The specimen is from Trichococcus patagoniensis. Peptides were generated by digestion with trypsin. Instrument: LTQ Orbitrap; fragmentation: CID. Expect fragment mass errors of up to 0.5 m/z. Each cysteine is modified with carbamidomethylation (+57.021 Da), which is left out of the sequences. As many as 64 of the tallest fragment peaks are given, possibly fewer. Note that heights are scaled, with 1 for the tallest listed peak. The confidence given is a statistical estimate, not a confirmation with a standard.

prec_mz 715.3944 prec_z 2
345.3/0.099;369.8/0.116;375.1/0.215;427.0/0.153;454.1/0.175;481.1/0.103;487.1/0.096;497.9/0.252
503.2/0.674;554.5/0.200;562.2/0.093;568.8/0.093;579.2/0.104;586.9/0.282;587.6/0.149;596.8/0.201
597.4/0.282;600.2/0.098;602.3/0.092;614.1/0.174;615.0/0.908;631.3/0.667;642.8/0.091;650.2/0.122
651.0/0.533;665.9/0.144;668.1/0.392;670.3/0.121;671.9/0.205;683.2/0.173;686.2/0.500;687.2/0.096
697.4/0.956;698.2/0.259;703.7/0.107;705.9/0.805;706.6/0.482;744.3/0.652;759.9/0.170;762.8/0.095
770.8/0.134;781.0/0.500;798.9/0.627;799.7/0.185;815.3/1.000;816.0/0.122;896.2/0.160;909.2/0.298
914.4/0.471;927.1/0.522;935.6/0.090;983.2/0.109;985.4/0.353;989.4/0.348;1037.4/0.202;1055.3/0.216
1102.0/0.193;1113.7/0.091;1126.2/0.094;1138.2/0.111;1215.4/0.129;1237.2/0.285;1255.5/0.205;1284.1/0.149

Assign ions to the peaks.
375.1 -> y3 | 427.0 -> b5-H2O | 503.2 -> y4 | 615.0 -> b7 | 631.3 -> y5 | 668.1 -> b8-H2O | 686.2 -> b8 | 687.2 -> b8 isotope | 705.9 -> precursor-H2O++ | 744.3 -> y6 | 815.3 -> y7 | 914.4 -> y8 | 985.4 -> y9 | 1037.4 -> b11-H2O | 1055.3 -> b11 | 1255.5 -> b13

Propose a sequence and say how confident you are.
1. AGTSQAVALQQTVR (very high)